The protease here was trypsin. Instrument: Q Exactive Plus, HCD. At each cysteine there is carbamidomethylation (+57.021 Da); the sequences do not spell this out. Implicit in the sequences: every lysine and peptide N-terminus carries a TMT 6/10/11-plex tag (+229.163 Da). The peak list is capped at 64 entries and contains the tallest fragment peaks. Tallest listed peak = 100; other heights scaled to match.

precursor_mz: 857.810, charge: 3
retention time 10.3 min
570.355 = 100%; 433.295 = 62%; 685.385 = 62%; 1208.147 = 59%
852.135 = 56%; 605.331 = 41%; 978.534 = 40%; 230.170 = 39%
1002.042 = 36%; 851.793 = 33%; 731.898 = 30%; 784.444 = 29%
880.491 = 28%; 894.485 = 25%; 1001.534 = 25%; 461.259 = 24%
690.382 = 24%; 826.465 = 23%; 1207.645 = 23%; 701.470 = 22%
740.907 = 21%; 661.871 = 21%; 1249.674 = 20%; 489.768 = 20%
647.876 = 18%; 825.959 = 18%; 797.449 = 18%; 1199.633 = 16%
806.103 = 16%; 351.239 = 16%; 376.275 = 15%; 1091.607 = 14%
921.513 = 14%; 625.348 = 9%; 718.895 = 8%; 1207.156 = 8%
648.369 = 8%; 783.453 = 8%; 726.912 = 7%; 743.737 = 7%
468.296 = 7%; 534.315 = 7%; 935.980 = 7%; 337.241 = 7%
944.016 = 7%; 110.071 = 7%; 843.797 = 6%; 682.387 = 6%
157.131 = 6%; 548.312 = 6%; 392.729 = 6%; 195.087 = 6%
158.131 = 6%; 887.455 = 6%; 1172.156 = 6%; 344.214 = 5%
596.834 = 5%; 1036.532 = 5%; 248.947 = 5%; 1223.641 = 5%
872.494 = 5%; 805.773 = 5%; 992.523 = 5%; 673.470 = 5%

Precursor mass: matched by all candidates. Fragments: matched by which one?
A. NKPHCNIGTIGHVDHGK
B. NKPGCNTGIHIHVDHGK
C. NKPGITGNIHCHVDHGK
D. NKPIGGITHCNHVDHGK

Choice A, NKPHCNIGTIGHVDHGK. The b and y ions that match come to 30 for A, 17 for B, 17 for C and 17 for D.

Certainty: 0.99
Fragment annotation: 570.355 [y3] | 433.295 [y2] | 685.385 [y4] | 852.135 [p-NH3+++] | 605.331 [b6++] | 978.534 [y7] | 230.170 [cleaved tag] | 1002.042 [b14++ isotope] | 731.898 [b9-H2O++] | 784.444 [y5] | 894.485 [b12++] | 1001.534 [b14++] | 461.259 [y6++] | 690.382 [b8++] | 826.465 [b11++ isotope] | 701.470 [b2] | 740.907 [b9++] | 661.871 [b7++] | 1249.674 [y10] | 489.768 [y7++] | 825.959 [b11++] | 797.449 [b10++] | 351.239 [b2++] | 376.275 [y1] | 1091.607 [y8] | 921.513 [y6] | 625.348 [y10++] | 468.296 [b4++] | 935.980 [y15++] | 944.016 [b13++] | 110.071 [immonium H] | 548.312 [b5++] | 392.729 [y5++] | 195.087 [int GH] | 887.455 [y14++] | 344.214 [b1] | 596.834 [y9++] | 992.523 [b14-H2O++] | 673.470 [a2]